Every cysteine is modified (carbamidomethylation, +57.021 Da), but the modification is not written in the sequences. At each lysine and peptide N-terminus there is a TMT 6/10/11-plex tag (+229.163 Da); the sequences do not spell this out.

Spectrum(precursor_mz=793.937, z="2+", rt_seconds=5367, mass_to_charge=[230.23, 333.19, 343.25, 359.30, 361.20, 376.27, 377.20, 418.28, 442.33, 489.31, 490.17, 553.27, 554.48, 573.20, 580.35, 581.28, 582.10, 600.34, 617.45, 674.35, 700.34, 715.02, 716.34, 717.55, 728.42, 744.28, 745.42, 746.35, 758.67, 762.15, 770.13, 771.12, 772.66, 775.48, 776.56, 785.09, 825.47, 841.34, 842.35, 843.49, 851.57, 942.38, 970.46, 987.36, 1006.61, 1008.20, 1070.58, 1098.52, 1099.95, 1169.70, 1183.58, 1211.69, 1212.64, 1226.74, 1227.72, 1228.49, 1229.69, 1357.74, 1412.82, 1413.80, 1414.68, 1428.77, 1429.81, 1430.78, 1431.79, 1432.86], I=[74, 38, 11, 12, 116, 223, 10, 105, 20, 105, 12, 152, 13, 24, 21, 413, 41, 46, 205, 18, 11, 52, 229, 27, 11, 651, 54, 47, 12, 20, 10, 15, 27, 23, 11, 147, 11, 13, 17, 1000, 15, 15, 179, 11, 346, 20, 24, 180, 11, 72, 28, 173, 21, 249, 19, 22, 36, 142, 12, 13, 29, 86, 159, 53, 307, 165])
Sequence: MGYYPEQIK (high)
Mods: only the fixed ones
Share of listed intensity explained: 75%
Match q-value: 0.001
Source protein: Cobalamin synthesis protein P47K (PAPYR_6463, A0ABQ8UME8)
Protein positions: 935-943
Neutral mass: 1585.859 Da
Cleavage: one end was not made by the enzyme
What each peak is: 333.19 -> a1; 361.20 -> b1; 376.27 -> y1; 377.20 -> y1 iso1; 418.28 -> b2; 489.31 -> y2; 490.17 -> y2 iso1; 553.27 -> a3; 581.28 -> b3; 582.10 -> b3 iso1; 600.34 -> y3-NH3; 617.45 -> y3; 716.34 -> a4; 744.28 -> b4; 745.42 -> b4 iso1; 785.09 -> parent-H2O^2; 843.49 -> y5; 970.46 -> b6; 1006.61 -> y6; 1070.58 -> a7; 1098.52 -> b7; 1169.70 -> y7; 1183.58 -> a8; 1211.69 -> b8; 1212.64 -> b8 iso1; 1226.74 -> y8; 1227.72 -> y8 iso1

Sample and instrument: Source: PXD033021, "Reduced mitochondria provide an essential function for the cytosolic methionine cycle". The sample comes from Paratrimastix pyriformis. Conditions of this sample: material: cells; tmt channels: differential centrifugation subcellular fractions (LOPIT). Protease: trypsin. The instrument was Orbitrap Fusion, and the fragmentation method was CID. Fragment masses are of low resolution, good to about 0.5 m/z.